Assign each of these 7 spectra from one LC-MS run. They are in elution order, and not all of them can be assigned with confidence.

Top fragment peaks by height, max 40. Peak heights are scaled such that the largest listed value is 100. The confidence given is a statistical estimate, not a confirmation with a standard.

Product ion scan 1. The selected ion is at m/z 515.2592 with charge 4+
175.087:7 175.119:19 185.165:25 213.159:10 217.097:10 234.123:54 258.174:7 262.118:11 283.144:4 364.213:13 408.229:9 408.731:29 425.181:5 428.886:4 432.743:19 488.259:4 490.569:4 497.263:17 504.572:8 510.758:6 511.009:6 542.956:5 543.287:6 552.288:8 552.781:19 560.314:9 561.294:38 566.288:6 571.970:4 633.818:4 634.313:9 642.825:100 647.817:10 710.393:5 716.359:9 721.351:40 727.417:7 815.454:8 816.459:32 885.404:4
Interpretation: QDTSSSTTHLAQQLKQER
Confidence: 60%
Peak labels: 175.119 y1, 510.758 parent-H2O++++, 511.009 parent-NH3++++, 542.956 y14+++, 543.287 y4-NH3, 560.314 y4, 571.970 y15+++

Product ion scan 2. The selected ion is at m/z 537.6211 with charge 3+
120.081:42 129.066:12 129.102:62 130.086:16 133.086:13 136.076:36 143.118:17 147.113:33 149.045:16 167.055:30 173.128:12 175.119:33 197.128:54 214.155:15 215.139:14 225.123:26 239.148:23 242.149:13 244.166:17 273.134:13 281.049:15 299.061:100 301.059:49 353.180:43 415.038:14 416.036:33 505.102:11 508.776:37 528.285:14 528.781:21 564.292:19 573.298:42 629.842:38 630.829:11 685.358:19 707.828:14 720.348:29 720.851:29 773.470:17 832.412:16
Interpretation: (pyro)-QLQLEAEEQRKQK
Confidence: 90%
Peak labels: 129.102 y1-H2O, 130.086 y1-NH3, 147.113 y1, 197.128 a2, 225.123 b2, 353.180 b3, 508.776 y8++, 564.292 y9-H2O++, 573.298 y9++, 629.842 y10++, 685.358 y11-NH3++

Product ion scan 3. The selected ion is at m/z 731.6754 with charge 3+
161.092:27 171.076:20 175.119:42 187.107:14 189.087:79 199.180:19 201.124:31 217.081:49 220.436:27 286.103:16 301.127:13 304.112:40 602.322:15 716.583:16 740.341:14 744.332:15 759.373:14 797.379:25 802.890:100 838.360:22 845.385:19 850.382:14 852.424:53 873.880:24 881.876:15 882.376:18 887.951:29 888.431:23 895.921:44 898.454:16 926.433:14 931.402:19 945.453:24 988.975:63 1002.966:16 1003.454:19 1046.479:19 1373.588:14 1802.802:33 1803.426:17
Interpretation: TSDVTSTKGNEFEDYCLKR
Confidence: 90%
Peak labels: 161.092 a2, 171.076 b2-H2O, 175.119 y1, 189.087 b2, 286.103 b3-H2O, 304.112 b3, 845.385 y14++, 895.921 y15++, 926.433 y7, 945.453 y16++, 1002.966 y17++, 1046.479 y18++

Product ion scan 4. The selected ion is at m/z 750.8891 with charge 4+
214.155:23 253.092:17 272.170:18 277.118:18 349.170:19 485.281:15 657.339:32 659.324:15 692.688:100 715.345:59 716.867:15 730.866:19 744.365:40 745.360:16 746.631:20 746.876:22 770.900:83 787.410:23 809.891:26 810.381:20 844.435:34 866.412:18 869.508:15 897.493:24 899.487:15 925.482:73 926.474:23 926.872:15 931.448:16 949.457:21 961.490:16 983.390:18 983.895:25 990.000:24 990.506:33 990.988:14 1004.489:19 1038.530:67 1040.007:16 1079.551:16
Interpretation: RGASQASGPLPGPHFPLPGRGEVWGPGYR
Confidence: 60%
Peak labels: 349.170 b8-H2O++, 657.339 b14++, 692.688 y19+++, 715.345 b8, 730.866 b15++, 746.631 parent-NH3++++, 746.876 parent-NH3++++ M+1, 770.900 y14++, 844.435 y15++, 925.482 b10, 961.490 y17++, 990.000 y18++, 990.506 y18++ M+1, 1038.530 y19++, 1079.551 b12

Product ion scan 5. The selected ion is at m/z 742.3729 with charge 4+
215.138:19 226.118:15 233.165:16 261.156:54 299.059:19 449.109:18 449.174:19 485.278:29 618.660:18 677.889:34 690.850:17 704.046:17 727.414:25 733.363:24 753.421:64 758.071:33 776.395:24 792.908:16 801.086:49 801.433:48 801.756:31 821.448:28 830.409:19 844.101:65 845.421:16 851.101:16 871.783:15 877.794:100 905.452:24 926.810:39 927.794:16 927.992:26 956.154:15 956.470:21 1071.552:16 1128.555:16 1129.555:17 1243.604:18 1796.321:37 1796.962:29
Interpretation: TSM(ox)TEEYRVPDGMVGLIIGRGGEQINK
Confidence: 80%
Other candidates: TSMTEEYRVPDGM(ox)VGLIIGRGGEQINK - 10%
These differ only in where the modification sits.
Peak labels for the first candidate: 261.156 y2, 485.278 y4-NH3, 618.660 y18+++, 677.889 y13++, 727.414 y14++, 758.071 y21+++, 801.086 y22+++, 821.448 y16++, 844.101 y23+++, 877.794 y24+++, 926.810 y25+++

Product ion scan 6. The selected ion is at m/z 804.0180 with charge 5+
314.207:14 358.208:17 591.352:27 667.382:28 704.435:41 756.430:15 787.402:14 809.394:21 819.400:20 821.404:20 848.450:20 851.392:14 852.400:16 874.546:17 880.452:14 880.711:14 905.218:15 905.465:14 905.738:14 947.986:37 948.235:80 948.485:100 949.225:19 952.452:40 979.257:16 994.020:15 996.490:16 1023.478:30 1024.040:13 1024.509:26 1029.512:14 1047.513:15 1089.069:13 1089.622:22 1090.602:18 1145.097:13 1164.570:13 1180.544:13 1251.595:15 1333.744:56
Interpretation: NLGDVGEKETETEVLLLEHDVPHQPFSQAVLSFLPK
Confidence: 60%
Peak labels: 591.352 y5, 667.382 y12++, 704.435 y6, 848.450 y15++, 874.546 y8, 1024.040 y18++, 1089.622 y10, 1145.097 y20++, 1333.744 y12

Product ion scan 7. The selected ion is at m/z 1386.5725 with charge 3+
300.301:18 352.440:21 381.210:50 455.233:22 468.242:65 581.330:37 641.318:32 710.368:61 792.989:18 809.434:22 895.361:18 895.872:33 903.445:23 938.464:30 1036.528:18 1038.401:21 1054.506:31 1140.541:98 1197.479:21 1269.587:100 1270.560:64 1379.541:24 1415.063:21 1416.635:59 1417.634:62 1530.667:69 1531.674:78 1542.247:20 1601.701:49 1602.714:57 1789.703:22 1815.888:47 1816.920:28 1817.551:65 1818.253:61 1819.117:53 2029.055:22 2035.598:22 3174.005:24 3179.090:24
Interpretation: TCNCETEDYGEKFDENDVITCFANFESDEVELSYAK
Confidence: 90%
Peak labels: 381.210 y3, 468.242 y4, 581.330 y5, 710.368 y6, 809.434 y7, 938.464 y8, 1140.541 y10, 1269.587 y11, 1416.635 y12, 1417.634 y12 M+1, 1530.667 y13, 1531.674 y13 M+1, 1601.701 y14, 1602.714 y14 M+1

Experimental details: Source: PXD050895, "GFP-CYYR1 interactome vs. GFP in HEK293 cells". Sampled organism(s): Homo sapiens. Sample conditions: strain: HEK293; material: cell lysate; extract: GFP-Trap affinity pull-down. The sample was digested using trypsin. MS2 spectra: HCD, acquired on Q Exactive HF-X.